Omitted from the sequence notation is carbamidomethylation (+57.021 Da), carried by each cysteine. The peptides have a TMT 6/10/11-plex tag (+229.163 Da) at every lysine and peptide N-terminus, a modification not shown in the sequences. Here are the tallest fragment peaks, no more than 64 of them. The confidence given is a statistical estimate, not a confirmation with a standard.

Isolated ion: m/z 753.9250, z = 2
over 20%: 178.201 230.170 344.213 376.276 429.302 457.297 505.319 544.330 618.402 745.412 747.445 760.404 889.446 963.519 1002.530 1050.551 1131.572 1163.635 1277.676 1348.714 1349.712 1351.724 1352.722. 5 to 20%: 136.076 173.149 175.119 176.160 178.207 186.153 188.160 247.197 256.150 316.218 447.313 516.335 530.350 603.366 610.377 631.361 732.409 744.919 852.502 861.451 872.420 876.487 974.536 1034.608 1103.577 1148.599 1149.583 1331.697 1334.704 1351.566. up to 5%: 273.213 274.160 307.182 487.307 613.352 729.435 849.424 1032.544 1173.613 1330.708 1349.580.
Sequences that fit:
  NLSSEELEK (prob. 99%)
PTMs: only the fixed ones
Calculated mass: 1505.8343 Da
Precursor error: +0.8 ppm
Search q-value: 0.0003
Protein match: Kynurenine formamidase (Afmid, Q8K4H1)
Taxon: Mus musculus
Neutral mass: 1505.835 Da
Order not fixed by the main ion series: none
Ion assignments: whole tag = 230.170 | b1 = 344.213 | y1 = 376.276 | b6 = 889.446 | y7 = 1050.551 | b8 = 1131.572 | y3 = 618.402 | b7 = 1002.530 | y6 = 963.519 | b5 = 760.404 | b2 = 457.297 | b3 = 544.330 | y8 = 1163.635 | p-NH3²⁺ = 745.412 | y4 = 747.445 | a2 = 429.302 | y2 = 505.319 | p-H2O²⁺ = 744.919 | b4 = 631.361 | y5 = 876.487 | a1 = 316.218 | a6 = 861.451 | a5 = 732.409 | a8 = 1103.577 | a7 = 974.536 | a3 = 516.335 | a4 = 603.366 | b6-NH3 = 872.420 | y2-H2O = 487.307 | b4-H2O = 613.352 | y4-H2O = 729.435 | y7-H2O = 1032.544

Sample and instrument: The sample material stems from Mus musculus. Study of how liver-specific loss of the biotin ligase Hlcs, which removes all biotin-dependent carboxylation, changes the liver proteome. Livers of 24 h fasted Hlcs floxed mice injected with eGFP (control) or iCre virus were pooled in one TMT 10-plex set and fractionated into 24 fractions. Experimental condition: run type: fraction series; material: liver; genotype: Hlcs floxed; time: 24 h fasted; tmt mix: eGFP-injected control and iCre-injected Hlcs liver knockout; fraction: 16. Proteins were cut into peptides with trypsin. Instrument: Orbitrap Fusion Lumos, HCD.